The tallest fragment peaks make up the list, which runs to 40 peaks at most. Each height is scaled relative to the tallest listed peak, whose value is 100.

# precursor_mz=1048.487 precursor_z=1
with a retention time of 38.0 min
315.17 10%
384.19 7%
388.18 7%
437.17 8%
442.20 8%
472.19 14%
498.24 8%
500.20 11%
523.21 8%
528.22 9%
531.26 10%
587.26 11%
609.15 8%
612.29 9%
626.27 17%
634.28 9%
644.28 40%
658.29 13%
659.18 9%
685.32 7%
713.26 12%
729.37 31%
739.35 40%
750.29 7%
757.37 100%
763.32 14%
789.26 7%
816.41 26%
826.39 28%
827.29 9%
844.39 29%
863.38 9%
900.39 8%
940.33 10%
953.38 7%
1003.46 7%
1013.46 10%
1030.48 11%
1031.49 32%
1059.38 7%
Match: SVVEDGGLSW - firm
PTMs: none; Formula: C46H69N11O17; Calculated mass: 1047.4873 Da; Share of listed intensity explained: 58%; Cleavages seen: 6 of 9; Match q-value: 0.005; Observed mass: 1047.480 Da; Order not shown by the fragments: S1-V3, D5-G6
Peaks accounted for:
int. GGLS	315.17
b6	587.26
b7-H2O	626.27
y6	634.28
b7	644.28
a8	729.37
b8-H2O	739.35
b8	757.37
y7	763.32
a9	816.41
b9-H2O	826.39
b9	844.39
precursor-H2O	1030.48

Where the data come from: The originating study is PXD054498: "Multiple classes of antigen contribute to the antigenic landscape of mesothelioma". Species sampled: Homo sapiens. Sample conditions: material: pleural effusion cells; clinical group: epithelioid malignant pleural mesothelioma; extract: HLA class I peptides (W6/32 immunoprecipitation). No digest: the peptides were measured without adding a protease. Note that the instrument was Bruker Daltonics timsTOF series.